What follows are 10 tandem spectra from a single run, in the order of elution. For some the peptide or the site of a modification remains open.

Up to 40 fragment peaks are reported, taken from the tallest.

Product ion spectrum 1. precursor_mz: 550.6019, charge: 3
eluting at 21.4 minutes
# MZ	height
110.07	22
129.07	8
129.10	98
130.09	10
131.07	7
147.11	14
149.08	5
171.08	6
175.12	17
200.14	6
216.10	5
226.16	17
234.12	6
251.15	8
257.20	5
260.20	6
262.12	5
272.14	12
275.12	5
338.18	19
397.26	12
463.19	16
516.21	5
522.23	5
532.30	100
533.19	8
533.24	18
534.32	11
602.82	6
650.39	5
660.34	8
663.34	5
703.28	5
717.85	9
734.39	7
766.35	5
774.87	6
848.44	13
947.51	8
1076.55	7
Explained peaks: {"y1": 147.11, "y2": 260.20, "y3": 397.26, "y4": 534.32, "y6": 734.39, "y7": 848.44, "y8": 947.51, "y9": 1076.55, "y10^2+": 602.82, "y11^2+": 660.34, "y12^2+": 717.85, "y13^2+": 774.87, "b2": 216.10, "y1-18": 129.10, "y1-17": 130.09, "Imm-H": 110.07}
Sequence: TNN(deam)DKEVNAEHHIK (very high)
Monoisotopic mass: 1648.7805 Da
Precursor error: +2.0 ppm
Protein match: Transport and Golgi organization protein 1 homolog (MIA3, Q5JRA6)
Precursor neutral mass: 1648.784 Da

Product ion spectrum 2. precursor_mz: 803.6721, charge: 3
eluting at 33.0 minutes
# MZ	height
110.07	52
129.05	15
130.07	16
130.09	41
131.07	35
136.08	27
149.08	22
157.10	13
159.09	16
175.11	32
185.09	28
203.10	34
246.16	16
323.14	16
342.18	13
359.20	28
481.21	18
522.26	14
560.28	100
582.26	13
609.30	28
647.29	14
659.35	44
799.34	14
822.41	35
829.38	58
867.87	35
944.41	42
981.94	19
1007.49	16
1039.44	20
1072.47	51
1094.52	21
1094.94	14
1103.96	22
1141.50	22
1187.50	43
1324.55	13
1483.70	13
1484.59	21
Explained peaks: {"y3": 359.20, "y4": 522.26, "y5": 609.30, "y7": 829.38, "y8": 944.41, "y9": 1072.47, "y10": 1187.50, "y11": 1324.55, "y12": 1484.59, "y13^2+": 799.34, "y14^2+": 867.87, "y17^2+": 1039.44, "y18^2+": 1103.96, "b2": 203.10, "y3-17": 342.18, "b2-18": 185.09, "a2": 175.11, "Imm-H": 110.07, "Imm-Y": 136.08}
Sequence: TTEDEVHIC(cam)HN(deam)QDGYSYPSR (very high)
Monoisotopic mass: 2407.9975 Da
Precursor error: -1.3 ppm
Protein match: Low-density lipoprotein receptor (LDLR, P01130)
Precursor neutral mass: 2407.994 Da

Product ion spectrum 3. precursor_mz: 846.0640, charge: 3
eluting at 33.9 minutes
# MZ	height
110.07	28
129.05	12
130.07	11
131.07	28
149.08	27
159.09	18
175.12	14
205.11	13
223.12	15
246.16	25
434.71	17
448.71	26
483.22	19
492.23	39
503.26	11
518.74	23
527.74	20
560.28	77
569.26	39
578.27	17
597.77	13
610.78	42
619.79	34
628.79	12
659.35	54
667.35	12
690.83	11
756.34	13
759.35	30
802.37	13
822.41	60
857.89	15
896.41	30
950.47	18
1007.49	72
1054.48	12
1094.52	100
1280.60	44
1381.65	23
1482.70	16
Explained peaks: {"y1": 175.12, "y2": 246.16, "y5": 503.26, "y6": 560.28, "y7": 659.35, "y8": 822.41, "y9": 950.47, "y10": 1007.49, "y11": 1094.52, "y12": 1280.60, "y13": 1381.65, "y14": 1482.70, "b6": 759.35, "b7": 896.41, "b7^2+": 448.71, "b8^2+": 492.23, "b9": 1054.48, "b9^2+": 527.74, "b10^2+": 578.27, "b11^2+": 628.79, "b15^2+": 857.89, "b8-18^2+": 483.22, "b9-18^2+": 518.74, "b10-18^2+": 569.26, "b11-18^2+": 619.79, "b13-18^2+": 756.34, "Imm-H": 110.07, "Imm-W": 159.09}
Sequence: (+26)-NNYRNAHSATTWSGQYVGGAEAR (high)
Monoisotopic mass: 2535.1639 Da
Precursor error: +2.5 ppm
Protein match: Streptavidin (P22629)
Precursor neutral mass: 2535.170 Da

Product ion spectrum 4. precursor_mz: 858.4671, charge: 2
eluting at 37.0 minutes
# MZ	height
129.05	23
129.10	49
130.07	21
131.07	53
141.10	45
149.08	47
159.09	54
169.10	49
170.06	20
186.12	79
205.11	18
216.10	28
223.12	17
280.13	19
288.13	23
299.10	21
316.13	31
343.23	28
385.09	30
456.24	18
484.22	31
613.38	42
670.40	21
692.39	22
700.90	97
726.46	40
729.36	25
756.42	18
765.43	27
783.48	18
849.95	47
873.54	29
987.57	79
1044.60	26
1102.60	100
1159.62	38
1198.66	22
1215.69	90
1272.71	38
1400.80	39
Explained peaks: {"y3": 343.23, "y5": 613.38, "y6": 726.46, "y7": 873.54, "y8": 987.57, "y9": 1102.60, "y10": 1215.69, "y11": 1400.80, "y11^2+": 700.90, "y12^2+": 765.43, "b2": 316.13, "b5": 729.36, "y1-18": 129.10, "y10-17": 1198.66, "y11-17^2+": 692.39, "y12-18^2+": 756.42, "b3-17": 484.22, "a2": 288.13, "precursor-17^2+": 849.95, "Imm-W": 159.09}
Sequence: WEK(cam)LDNFINRPVK (moderate)
Precursor neutral mass: 1714.920 Da

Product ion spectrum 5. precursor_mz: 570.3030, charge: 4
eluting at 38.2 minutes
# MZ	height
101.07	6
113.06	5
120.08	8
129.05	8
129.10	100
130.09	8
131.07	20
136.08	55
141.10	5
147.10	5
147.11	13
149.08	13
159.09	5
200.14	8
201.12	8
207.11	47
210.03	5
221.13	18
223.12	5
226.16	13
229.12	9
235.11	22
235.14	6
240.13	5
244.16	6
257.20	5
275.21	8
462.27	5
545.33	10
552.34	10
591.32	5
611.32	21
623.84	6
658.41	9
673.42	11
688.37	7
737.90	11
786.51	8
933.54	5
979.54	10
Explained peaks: none made
Sequence: none found
Precursor neutral mass: 2277.183 Da

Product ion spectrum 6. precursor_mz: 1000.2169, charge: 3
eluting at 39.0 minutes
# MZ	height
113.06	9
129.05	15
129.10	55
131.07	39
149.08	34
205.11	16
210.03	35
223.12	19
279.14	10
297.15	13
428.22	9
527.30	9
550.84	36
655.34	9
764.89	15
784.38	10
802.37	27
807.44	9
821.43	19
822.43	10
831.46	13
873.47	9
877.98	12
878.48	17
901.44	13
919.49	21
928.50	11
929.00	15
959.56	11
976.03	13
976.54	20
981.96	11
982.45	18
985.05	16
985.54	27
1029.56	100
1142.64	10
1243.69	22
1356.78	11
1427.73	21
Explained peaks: {"y10": 1029.56, "y11": 1142.64, "y12": 1243.69, "y13": 1356.78, "b9": 831.46, "b10": 959.56, "b15^2+": 764.89, "b16^2+": 821.43, "b17^2+": 877.98, "b18^2+": 928.50, "b19^2+": 985.05, "y1-18": 129.10, "b18-18^2+": 919.49, "b19-18^2+": 976.03, "b19-17^2+": 976.54, "b17^2+ isotope": 878.48, "b18^2+ isotope": 929.00, "b19^2+ isotope": 985.54}
Sequence: KISGSVTSAKPGYHDIITIPTGATNIEVK at M+1 (high)
Monoisotopic mass: 2996.6183 Da
Protein match: A disintegrin and metalloproteinase with thrombospondin motifs 1 (ADAMTS1, Q9UHI8)
Precursor neutral mass: 2997.629 Da (M+1 peak)

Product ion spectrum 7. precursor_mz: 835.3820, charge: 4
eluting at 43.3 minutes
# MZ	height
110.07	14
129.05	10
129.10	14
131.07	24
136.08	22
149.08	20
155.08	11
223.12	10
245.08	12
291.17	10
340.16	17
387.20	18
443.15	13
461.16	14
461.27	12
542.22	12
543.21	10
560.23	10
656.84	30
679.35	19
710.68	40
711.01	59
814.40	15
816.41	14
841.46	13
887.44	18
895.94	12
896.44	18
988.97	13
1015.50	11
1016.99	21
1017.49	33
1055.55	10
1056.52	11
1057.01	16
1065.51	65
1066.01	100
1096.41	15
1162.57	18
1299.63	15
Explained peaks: {"y3": 291.17, "y5": 461.27, "y7": 679.35, "y8": 816.41, "y9": 887.44, "y10": 1015.50, "y11": 1162.57, "y12": 1299.63, "y15^2+": 814.40, "y16^2+": 895.94, "y19^2+": 1016.99, "y20^2+": 1065.51, "y20^3+": 710.68, "b5": 461.16, "b6": 560.23, "b10": 1096.41, "y1-18": 129.10, "y20-17^2+": 1057.01, "b5-18": 443.15, "b6-18": 542.22, "b6-17": 543.21, "PG internal": 155.08, "EN(deam) internal": 245.08, "PGGQ internal": 340.16, "Imm-H": 110.07, "Imm-Y": 136.08, "y20^3+ isotope": 711.01, "y16^2+ isotope": 896.44, "y19^2+ isotope": 1017.49, "y20^2+ isotope": 1066.01}
Sequence: SGNSDVYEN(deam)EIPGGQYTNLHFQAHSMGLGSK (high); SGNSDVYENEIPGGQYTNLHFQAHSMGLGSK at M+1 (very low)
Monoisotopic mass: 3337.4946 Da
Precursor error: +1.3 ppm
Protein match: Pyruvate carboxylase, mitochondrial (PC, P11498)
Precursor neutral mass: 3337.499 Da

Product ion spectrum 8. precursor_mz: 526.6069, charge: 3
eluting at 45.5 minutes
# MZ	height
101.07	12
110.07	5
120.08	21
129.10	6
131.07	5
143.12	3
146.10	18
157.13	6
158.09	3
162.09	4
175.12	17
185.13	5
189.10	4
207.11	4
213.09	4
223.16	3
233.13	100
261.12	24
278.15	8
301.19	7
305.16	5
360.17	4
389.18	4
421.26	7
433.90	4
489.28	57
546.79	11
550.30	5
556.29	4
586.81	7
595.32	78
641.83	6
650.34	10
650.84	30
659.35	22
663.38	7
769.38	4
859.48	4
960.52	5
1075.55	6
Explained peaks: {"y1": 175.12, "y3": 421.26, "y4": 550.30, "y5": 663.38, "y8^2+": 489.28, "y9^2+": 546.79, "y10^2+": 595.32, "y11^2+": 659.35, "b2": 261.12, "b3": 389.18, "y1-17": 158.09, "y2-17": 305.16, "y7-17": 859.48, "y8-17": 960.52, "y9-17": 1075.55, "y10-17^2+": 586.81, "y11-18^2+": 650.34, "y11-17^2+": 650.84, "a2": 233.13, "PD internal": 213.09, "Imm-Q": 101.07, "Imm-F": 120.08}
Sequence: (+26)-SFQPDTGRIEVFR (high)
Monoisotopic mass: 1576.7998 Da
Precursor error: -0.6 ppm
Protein match: Pyruvate carboxylase, mitochondrial (PC, P11498)
Precursor neutral mass: 1576.799 Da

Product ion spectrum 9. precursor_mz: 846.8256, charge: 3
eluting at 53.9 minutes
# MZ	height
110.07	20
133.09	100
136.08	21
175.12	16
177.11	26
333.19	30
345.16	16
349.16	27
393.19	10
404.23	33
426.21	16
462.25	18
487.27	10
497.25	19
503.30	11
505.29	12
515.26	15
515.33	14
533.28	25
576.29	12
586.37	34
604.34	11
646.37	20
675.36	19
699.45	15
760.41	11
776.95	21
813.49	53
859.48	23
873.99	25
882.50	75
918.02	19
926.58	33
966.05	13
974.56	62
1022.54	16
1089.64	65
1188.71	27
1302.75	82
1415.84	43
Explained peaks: {"y1": 175.12, "y4": 515.33, "y5": 586.37, "y6": 699.45, "y7": 813.49, "y8": 926.58, "y9": 1089.64, "y10": 1188.71, "y11": 1302.75, "y12": 1415.84, "y13^2+": 776.95, "y15^2+": 882.50, "y16^2+": 918.02, "y17^2+": 974.56, "y15-17^2+": 873.99, "y17-17^2+": 966.05, "PNH internal": 349.16, "YAAR internal": 462.25, "PNHLN internal": 576.29, "PNHLNV internal": 675.36, "Imm-H": 110.07, "Imm-Y": 136.08}
Sequence: KYAARIAPNHLNVYINLANLIR at M+1 (very high)
Monoisotopic mass: 2536.4390 Da
Protein match: Protein O-mannosyl-transferase TMTC3 (TMTC3, Q6ZXV5)
Precursor neutral mass: 2537.455 Da (M+1 peak)

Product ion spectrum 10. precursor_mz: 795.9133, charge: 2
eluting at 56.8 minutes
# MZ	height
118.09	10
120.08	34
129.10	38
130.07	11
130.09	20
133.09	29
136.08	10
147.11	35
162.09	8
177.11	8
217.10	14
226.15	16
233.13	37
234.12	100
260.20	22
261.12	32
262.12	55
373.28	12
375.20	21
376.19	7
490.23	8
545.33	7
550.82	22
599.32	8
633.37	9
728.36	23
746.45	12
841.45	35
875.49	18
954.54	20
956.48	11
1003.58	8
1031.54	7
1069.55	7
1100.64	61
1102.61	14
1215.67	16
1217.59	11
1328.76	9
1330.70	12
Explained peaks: {"y1": 147.11, "y2": 260.20, "y3": 373.28, "y5": 545.33, "y12": 1330.70, "b2": 261.12, "y1-18": 129.10, "y1-17": 130.09, "a2": 233.13, "Imm-Y": 136.08}
Sequence: (+26)-AYVEANQMLGDLIK (moderate)
Precursor neutral mass: 1589.812 Da

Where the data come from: The specimen is from Homo sapiens. Conditions of this sample: material: cultured cells incubated with human plasma; treatment: human plasma and biotin (TurboID proximity labeling); extract: streptavidin pull-down of biotinylated proteins. The digesting enzyme was trypsin. The mass spectrometer used was Q Exactive, with HCD as the fragmentation method.